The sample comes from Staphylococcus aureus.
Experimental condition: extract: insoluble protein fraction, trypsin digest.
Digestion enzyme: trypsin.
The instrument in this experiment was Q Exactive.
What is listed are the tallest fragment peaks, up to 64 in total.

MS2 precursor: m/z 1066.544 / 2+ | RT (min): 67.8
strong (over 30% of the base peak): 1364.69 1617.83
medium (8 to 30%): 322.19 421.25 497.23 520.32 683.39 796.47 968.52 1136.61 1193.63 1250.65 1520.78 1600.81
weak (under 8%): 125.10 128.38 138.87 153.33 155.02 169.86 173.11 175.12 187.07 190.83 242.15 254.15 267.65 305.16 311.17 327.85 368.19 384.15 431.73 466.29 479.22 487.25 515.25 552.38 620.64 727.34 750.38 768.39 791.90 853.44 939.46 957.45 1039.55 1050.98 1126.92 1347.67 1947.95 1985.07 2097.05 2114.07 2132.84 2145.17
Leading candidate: LAGEGSPGVNGGPAGDLYVVFR, high
Modifications: none
Elemental formula: C95H146N26O30
Explained intensity: 81%
Backbone bonds with an ion: 16 of 21
Precursor neutral mass: 2131.073 Da
Identified fragments: 175.12 [y1]; 322.19 [y2]; 421.25 [y3]; 520.32 [y4]; 683.39 [y5]; 796.47 [y6]; 968.52 [y8]; 1039.55 [y9]; 1136.61 [y10]; 1193.63 [y11]; 1250.65 [y12]; 1364.69 [y13]; 1520.78 [y15]; 1617.83 [y16]; 1947.95 [y20]; 242.15 [b3]; 515.25 [b6]; 768.39 [b9]; 939.46 [b11]; 305.16 [y2-NH3]; 1347.67 [y13-NH3]; 1600.81 [y16-NH3]; 497.23 [b6-H2O]; 750.38 [b9-H2O]; 487.25 [a6]; 187.07 [int GE]; 254.15 [int PGV]; 368.19 [int PGVN]